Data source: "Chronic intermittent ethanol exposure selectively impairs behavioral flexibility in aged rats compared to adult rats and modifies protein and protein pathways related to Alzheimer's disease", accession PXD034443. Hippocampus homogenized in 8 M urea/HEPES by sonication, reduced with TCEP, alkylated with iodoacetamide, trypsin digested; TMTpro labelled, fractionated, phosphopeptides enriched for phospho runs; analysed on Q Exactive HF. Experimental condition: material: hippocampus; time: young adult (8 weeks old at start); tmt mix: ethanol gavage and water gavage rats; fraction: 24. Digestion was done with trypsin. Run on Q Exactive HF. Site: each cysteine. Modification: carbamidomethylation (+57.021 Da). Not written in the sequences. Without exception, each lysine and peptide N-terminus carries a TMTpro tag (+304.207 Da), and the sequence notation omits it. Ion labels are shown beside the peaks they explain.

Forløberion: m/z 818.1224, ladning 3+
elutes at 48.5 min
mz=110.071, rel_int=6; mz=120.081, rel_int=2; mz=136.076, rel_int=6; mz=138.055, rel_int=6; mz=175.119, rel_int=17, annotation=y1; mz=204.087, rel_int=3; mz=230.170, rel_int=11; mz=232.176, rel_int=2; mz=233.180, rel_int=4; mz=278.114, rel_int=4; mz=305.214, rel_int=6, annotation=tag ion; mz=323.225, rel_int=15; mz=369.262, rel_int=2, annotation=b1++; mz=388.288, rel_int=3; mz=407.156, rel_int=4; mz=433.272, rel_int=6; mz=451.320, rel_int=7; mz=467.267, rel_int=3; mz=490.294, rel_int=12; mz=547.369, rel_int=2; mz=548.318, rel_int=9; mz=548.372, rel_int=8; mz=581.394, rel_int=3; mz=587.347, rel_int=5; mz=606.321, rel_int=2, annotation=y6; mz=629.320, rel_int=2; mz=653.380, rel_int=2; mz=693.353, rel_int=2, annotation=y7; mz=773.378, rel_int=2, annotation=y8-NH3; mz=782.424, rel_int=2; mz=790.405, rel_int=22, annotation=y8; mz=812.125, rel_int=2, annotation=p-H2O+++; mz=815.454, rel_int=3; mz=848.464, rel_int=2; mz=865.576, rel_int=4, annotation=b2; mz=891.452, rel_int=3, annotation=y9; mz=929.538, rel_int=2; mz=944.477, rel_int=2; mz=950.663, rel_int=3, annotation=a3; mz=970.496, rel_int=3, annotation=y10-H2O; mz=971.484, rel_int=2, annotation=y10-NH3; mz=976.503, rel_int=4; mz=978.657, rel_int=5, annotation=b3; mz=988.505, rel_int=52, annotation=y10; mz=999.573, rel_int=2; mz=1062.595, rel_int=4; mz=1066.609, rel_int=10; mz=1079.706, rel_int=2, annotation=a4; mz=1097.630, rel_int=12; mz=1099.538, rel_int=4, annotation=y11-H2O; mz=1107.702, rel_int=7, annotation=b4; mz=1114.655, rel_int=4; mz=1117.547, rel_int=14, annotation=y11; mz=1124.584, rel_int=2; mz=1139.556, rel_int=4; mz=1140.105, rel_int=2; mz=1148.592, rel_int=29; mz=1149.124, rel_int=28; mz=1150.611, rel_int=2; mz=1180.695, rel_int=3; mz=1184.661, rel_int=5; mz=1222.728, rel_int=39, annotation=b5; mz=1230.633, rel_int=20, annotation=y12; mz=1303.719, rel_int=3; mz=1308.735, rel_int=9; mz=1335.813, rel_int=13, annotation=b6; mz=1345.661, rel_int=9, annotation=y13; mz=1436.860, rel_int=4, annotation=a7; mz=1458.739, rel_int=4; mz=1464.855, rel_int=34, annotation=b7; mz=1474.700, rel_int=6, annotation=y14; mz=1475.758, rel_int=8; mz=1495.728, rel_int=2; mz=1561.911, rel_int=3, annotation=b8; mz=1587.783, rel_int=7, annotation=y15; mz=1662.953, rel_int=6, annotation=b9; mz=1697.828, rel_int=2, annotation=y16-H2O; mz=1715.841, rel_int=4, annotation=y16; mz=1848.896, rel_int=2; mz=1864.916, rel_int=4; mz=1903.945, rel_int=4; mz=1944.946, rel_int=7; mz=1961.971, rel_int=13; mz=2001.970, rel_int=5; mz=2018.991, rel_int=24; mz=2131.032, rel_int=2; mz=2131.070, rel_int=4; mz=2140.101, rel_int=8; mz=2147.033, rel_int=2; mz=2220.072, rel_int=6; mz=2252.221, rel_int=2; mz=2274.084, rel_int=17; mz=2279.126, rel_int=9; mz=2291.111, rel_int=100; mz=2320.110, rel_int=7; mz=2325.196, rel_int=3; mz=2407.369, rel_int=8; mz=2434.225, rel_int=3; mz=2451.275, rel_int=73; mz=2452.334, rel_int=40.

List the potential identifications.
{"KQLEDIEPTPSSSSAVR": "99%"}

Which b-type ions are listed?
b1, b2, b3, b4, b5, b6, b7, b8 and b9.

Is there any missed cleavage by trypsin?
1 (after K1).